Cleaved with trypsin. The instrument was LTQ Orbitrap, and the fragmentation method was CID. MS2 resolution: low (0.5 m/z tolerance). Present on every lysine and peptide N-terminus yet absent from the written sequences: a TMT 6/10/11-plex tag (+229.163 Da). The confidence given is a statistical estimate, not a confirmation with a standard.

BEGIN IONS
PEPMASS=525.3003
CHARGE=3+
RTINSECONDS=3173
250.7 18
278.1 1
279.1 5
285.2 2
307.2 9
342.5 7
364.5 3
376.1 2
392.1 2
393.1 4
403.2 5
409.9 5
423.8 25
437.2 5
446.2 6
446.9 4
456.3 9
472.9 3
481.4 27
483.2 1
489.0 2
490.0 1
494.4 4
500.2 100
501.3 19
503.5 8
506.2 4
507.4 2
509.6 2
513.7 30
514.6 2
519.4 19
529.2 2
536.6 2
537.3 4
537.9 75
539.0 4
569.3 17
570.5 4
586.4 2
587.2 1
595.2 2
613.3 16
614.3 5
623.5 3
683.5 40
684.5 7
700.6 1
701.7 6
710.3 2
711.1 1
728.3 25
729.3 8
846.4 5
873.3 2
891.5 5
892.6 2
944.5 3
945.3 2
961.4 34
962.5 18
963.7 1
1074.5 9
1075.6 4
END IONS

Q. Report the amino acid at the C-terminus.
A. Arginine (R).

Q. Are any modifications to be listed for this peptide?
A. No, there is none to report.

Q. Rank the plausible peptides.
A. LIINYDLPNNR [confident, 99%]

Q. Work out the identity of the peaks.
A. y4 (500.2), b7^2+ (537.9), b4 (683.5), b6 (961.4), b6^2+ (481.4), b5^2+ (423.8), y6 (728.3), y4 M+1 (501.3), precursor-H2O^3+ (519.4), y4^2+ (250.7), b6 M+1 (962.5), b3 (569.3), y5 (613.3), y5^2+ (307.2), b7 (1074.5), b2 (456.3), y6 M+1 (729.3), b4 M+1 (684.5), y7^2+ (446.2), y5 M+1 (614.3), y3 (403.2), y7 (891.5), b5 (846.4), b7 M+1 (1075.6), b6-NH3 (944.5), y6-H2O (710.3), y7-H2O (873.3), y7 M+1 (892.6), b6-NH3 M+1 (945.3)

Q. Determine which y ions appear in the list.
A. y3, y4, y5, y6 and y7.